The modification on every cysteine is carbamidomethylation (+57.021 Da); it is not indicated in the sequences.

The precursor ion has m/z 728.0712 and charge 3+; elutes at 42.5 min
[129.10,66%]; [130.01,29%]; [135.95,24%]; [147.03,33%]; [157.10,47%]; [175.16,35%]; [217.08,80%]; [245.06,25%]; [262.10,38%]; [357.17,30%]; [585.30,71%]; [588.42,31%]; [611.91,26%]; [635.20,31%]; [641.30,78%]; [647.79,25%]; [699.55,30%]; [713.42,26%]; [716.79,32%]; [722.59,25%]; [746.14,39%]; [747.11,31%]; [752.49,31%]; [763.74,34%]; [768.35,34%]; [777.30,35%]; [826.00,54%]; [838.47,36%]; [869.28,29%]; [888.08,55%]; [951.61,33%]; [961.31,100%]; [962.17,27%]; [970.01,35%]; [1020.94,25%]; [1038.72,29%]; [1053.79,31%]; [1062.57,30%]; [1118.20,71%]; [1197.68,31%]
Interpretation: FNPSALKDSALSTHKPIEVK
Estimated confidence: 99%
Alternative assignments: n/a
Chemical formula: C98H160N26O30
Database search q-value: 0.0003
Residues the ladder does not order: F1-N2, P3-S4, A5-L6, K7-S9, A10-L11, T13-H14, P16-V19
Peak labels: 129.10 (y(1)-H2O), 147.03 (y(1)), 245.06 (b(2)-NH3 or y(4)++), 262.10 (b(2)), 357.17 (y(3)-H2O or y(6)++), 585.30 (y(5)), 611.91 (y(11)++), 641.30 (y(18)+++), 713.42 (y(6)), 777.30 (y(14)++), 869.28 (y(16)++), 951.61 (y(8)), 961.31 (y(18)++), 1038.72 (y(9))

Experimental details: Sample source (organism): Homo sapiens. Experimental condition: material: endomyocardial biopsy, amyloid-rich microdissected area; clinical group: cardiac amyloidosis; extract: S-Trap tryptic digest. Digested with trypsin. Fragmentation: HCD; instrument: Orbitrap Fusion. Expect fragment mass errors of up to 0.5 m/z.